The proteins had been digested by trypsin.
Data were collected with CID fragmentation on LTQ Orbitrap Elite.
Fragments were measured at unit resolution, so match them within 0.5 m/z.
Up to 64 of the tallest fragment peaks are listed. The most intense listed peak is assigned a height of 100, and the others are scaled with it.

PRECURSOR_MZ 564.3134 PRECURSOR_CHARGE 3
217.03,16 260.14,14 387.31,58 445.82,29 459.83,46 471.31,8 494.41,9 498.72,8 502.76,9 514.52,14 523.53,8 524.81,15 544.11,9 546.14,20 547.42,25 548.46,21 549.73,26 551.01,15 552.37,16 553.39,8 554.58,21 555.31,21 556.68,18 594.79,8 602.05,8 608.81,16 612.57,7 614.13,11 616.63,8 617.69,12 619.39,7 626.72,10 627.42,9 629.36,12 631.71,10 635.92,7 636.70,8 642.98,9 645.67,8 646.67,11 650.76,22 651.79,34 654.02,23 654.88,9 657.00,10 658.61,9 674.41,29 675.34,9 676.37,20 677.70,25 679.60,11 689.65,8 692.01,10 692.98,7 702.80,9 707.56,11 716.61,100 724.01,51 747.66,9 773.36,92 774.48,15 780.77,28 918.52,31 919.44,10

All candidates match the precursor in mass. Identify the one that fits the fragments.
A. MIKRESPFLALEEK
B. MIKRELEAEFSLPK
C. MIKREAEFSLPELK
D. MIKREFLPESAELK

Option D: MIKREFLPESAELK. Matched b and y ions stand at 5 for A, 5 for B, 7 for C and 13 for D.

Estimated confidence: 0.99
Peaks accounted for: 260.14 (y2); 387.31 (y7 2+); 459.83 (b7 2+); 547.42 (y5); 616.63 (b10 2+); 642.98 (b11-H2O 2+); 651.79 (b11 2+); 676.37 (y6); 707.56 (b12-H2O 2+); 716.61 (b12 2+); 724.01 (y12 2+); 773.36 (y7); 774.48 (y7 13C); 780.77 (y13 2+); 918.52 (b7); 919.44 (b7 13C)